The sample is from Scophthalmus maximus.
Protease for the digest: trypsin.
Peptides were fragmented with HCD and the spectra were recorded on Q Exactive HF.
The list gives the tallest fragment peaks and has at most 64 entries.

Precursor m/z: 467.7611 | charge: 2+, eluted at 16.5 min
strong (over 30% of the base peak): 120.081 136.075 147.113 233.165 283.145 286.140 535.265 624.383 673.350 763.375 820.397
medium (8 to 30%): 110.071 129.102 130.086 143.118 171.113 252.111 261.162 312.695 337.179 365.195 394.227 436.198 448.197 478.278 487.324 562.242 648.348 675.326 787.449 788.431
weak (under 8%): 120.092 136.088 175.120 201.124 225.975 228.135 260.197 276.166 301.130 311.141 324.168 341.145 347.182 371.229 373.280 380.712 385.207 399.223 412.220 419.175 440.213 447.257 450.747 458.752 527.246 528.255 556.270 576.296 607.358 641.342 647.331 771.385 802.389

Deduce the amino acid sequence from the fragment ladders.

Neutral precursor mass: 933.508 Da, from m/z 467.7611 at charge 2+.

Series: y; read from: C-terminus; start: water plus a proton (19.018):
y1 147.113: +128.095 = K
y2 260.197: +113.084 = L/I
y3 373.280: +113.083 = L/I
y4 487.324: +114.044 = N
y5 624.383: +137.059 = H
y6 787.449: +163.066 = Y
Remaining mass between the last y ion and MH+: 147.07 = F

b series, reading in from the N-terminus, initial value a proton (1.007):
b2 311.141: +310.134 = a gap that could be F + Y
b3 448.197: +137.056 = H
b4 562.242: +114.045 = N
b5 675.326: +113.084 = L/I
Spacing between the final b ion and MH+ minus water: 241.18 = a gap that could be K + L/I

Peptide match FYHNLLK; calc. mass 933.507 Da. These steps cannot tell L from I.

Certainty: 0.99
Marked peaks: 110.071: H immonium, 120.081: F immonium, 129.102: y1-H2O, 130.086: y1-NH3, 136.075: Y immonium, 147.113: y1, 228.135: NL internal, 252.111: HN internal, 260.197: y2, 283.145: a2, 301.130: YH internal, 311.141: b2, 312.695: y5^2, 365.195: HNL internal, 373.280: y3, 394.227: y6^2, 448.197: b3, 458.752: p-H2O^2, 478.278: HNLL internal, 487.324: y4, 528.255: YHNL internal, 562.242: b4, 607.358: y5-NH3, 624.383: y5, 647.331: a5, 675.326: b5, 771.385: b6-NH3, 787.449: y6
Likely interfering peptide: IGDLVC[Carbamidomethyl]TR (2+, m/z 467.25): 171.113: b2, 175.120: y1, 276.166: y2, 286.140: b3, 399.223: b4, 436.198: y3, 535.265: y4, 648.348: y5, 763.375: y6, 820.397: y7